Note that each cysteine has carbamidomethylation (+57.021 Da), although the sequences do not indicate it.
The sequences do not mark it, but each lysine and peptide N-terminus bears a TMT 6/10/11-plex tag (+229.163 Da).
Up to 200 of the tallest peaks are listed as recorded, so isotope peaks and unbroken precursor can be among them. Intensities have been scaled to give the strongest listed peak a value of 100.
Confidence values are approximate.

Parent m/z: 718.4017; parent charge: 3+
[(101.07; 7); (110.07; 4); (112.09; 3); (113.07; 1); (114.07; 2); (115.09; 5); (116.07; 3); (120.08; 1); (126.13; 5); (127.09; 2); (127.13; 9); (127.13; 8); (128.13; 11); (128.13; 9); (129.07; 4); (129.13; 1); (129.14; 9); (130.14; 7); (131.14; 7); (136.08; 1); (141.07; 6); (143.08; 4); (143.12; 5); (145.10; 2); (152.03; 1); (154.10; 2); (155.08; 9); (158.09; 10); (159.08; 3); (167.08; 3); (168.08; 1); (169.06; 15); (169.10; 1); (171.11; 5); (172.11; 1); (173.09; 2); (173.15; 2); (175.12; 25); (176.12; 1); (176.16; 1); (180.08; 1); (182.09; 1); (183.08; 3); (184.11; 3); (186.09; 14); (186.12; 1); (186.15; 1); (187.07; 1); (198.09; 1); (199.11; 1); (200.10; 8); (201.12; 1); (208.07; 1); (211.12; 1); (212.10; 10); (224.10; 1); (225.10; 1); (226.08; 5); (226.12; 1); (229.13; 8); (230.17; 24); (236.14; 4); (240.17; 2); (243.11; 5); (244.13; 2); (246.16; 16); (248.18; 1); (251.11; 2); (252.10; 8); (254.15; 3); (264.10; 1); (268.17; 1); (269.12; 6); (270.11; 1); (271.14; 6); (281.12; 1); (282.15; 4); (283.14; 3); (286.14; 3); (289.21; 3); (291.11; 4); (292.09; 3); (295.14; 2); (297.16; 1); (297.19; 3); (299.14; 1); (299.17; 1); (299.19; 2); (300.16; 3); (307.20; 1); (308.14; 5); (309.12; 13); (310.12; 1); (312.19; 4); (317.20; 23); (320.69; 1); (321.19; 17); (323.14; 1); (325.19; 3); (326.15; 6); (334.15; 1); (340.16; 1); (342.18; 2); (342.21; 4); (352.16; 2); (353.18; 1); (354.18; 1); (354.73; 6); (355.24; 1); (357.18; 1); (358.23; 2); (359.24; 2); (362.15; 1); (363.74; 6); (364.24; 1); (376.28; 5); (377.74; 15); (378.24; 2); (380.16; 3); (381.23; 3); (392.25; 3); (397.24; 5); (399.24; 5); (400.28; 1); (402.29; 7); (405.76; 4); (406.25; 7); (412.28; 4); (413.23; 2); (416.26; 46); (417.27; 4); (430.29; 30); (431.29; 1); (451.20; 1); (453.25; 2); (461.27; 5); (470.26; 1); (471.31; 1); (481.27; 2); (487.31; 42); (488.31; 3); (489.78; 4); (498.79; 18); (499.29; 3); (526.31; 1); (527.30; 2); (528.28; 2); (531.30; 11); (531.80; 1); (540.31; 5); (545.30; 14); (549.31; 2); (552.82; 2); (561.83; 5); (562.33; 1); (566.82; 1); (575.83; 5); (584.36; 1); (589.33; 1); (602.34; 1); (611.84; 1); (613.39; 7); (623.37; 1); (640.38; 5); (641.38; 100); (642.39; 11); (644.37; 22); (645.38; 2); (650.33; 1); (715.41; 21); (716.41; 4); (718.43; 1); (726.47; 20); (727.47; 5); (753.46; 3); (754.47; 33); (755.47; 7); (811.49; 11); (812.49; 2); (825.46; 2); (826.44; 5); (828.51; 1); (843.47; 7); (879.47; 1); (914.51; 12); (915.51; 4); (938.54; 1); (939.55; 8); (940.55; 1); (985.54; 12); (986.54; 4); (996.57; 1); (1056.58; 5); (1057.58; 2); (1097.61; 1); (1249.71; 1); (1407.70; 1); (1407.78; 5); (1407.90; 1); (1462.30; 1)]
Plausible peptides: {"SIGPGIGQGTAAAQAVEGLAR": "99%"}
Modified residues: only the fixed ones | Formula: C89[13C]4H158N27[15N]O30 | Error: +1.4 ppm | Matched intensity: 72% | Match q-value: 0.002 | Taxon: Emiliania huxleyi
Marked peaks:
- 175.12: y1
- 246.16: y2
- 359.24: y3
- 416.26: y4
- 545.30: y5
- 644.37: y6
- 715.41: y7
- 843.47: y8
- 914.51: y9
- 985.54: y10
- 1056.58: y11
- 317.20: b1
- 430.29: b2
- 487.31: b3
- 584.36: b4
- 641.38: b5
- 754.47: b6
- 811.49: b7
- 939.55: b8
- 996.57: b9
- 1097.61: b10
- 158.09: y1-NH3
- 229.13: y2-NH3
- 342.21: y3-NH3
- 399.24: y4-NH3
- 527.30: y5-H2O
- 528.28: y5-NH3
- 825.46: y8-H2O
- 826.44: y8-NH3
- 413.23: y8-H2O++
- 412.28: b2-H2O
- 623.37: b5-H2O
- 289.21: a1
- 402.29: a2
- 613.39: a5
- 726.47: a6
- 115.09: int. AA-CO
- 127.09: int. GP-CO
- 141.07: int. GT-H2O
- 143.08: int. AA
- 143.12: int. IG-CO
- 145.10: int. TA-CO
- 155.08: int. GP
- 159.08: int. GT
- 169.06: int. EG-H2O
- 171.11: int. IG
- 172.11: int. AQ-CO
- 173.09: int. TA
- 186.09: int. GQ
- 187.07: int. EG
- 200.10: int. AQ
- 212.10: int. GPG
- 226.12: int. TAA-H2O
- 243.11: int. GQG
- 244.13: int. TAA
- 268.17: int. IGP
- 271.14: int. AAQ
- 282.15: int. AVE-H2O
- 286.14: int. VEG
- 299.17: int. IGQ
- 300.16: int. AVE
- 325.19: int. IGPG
- 342.18: int. AAAQ
- 357.18: int. AVEG
- 453.25: int. PGIGQ
- 101.07: Imm-Q
- 112.09: Imm-R-NH3
- 230.17: intact tag
- 126.13: reporter
- 127.13: reporter
- 127.13: reporter
- 128.13: reporter
- 128.13: reporter
- 129.13: reporter
- 129.14: reporter
- 130.14: reporter
- 131.14: reporter
- 176.12: y1 13C
- 417.27: y4 13C
- 431.29: b2 13C
- 488.31: b3 13C
- 642.39: b5 13C
- 645.38: y6 13C
- 716.41: y7 13C
- 727.47: a6 13C
- 755.47: b6 13C
- 812.49: b7 13C
- 915.51: y9 13C
- 940.55: b8 13C
- 986.54: y10 13C
- 1057.58: y11 13C

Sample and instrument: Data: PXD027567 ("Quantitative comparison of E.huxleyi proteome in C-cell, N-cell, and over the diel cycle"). The biological source of the sample is Emiliania huxleyi. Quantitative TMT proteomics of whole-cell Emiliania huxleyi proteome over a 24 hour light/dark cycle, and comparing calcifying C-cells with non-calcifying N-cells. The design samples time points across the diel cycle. Enzyme: trypsin. MS/MS on Q Exactive HF, fragmentation by HCD.